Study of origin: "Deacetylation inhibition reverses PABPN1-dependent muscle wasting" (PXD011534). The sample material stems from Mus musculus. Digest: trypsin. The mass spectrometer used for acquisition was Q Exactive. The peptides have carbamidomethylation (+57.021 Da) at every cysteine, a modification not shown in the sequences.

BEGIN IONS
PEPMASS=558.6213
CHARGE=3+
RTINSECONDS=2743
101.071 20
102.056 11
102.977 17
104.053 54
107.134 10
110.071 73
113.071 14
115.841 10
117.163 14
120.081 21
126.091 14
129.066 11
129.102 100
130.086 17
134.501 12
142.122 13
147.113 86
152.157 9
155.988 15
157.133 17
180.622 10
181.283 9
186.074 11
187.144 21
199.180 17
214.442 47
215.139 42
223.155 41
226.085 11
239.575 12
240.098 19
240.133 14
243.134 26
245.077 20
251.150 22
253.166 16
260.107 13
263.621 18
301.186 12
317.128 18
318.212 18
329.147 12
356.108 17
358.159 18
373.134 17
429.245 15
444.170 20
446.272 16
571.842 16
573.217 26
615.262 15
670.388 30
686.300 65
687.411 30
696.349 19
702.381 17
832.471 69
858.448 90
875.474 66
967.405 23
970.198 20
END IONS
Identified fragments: y1 (147.113), y2 (318.212), y3 (446.272), y5 (687.411), y7 (875.474), b2 (243.134), b3 (358.159), b5 (615.262), b6 (686.300), y1-H2O (129.102), y1-NH3 (130.086), y2-NH3 (301.186), y3-NH3 (429.245), y5-NH3 (670.388), y7-NH3 (858.448), a2 (215.139), int GMQ (317.128), int EQA (329.147), int DEQ (373.134), int DEQA (444.170), Imm-Q (101.071), Imm-E (102.056), Imm-M (104.053)
Best candidate: IEDEQALGMQLQK(+43.01)K
Confidence in the match: 0.90
Competing matches: none close
Molecular formula: C70H120N20O25S
Error: -2.0 ppm
Explained intensity: 51%
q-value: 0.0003